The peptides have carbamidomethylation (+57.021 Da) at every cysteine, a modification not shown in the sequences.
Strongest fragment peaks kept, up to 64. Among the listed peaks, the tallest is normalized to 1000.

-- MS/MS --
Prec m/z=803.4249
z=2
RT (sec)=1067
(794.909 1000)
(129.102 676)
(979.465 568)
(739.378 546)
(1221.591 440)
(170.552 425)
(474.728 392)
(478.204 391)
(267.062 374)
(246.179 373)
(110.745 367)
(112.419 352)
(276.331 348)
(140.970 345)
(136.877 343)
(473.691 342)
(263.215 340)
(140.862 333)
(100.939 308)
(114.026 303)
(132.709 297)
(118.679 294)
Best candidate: KKQELSSGSVDSNVK
How sure: 0.90
Modifications: none
Elemental formula: C66H116N20O26
Calculated mass: 1604.8370 Da
Matched intensity: 39%
Protein match: V-type proton ATPase subunit G (AXG93_1988s1240, A0A176VVJ0)
Species: Marchantia polymorpha
Measured neutral mass: 1604.835 Da
Order taken from the database: K2-Q3, E4-L5, S6-N13, V14-K15
Fragment ions:
ion	m/z
y2	246.179
y10	979.465
y12	1221.591
y14^2	739.378
y1-H2O	129.102
parent-NH3^2	794.909

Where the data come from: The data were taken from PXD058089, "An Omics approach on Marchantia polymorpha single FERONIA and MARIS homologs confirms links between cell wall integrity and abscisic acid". Sample organism: Marchantia polymorpha. Sample details: run type: fraction series; material: thallus with rhizoids; pooled conditions: Tak-1, Tak-2, Mpfer-1, Mpmri-1; extract: strong cation exchange fractionation; fraction: SCX fraction 7. Digested with trypsin. For these measurements the instrument was Q Exactive Plus and fragmentation was done by HCD.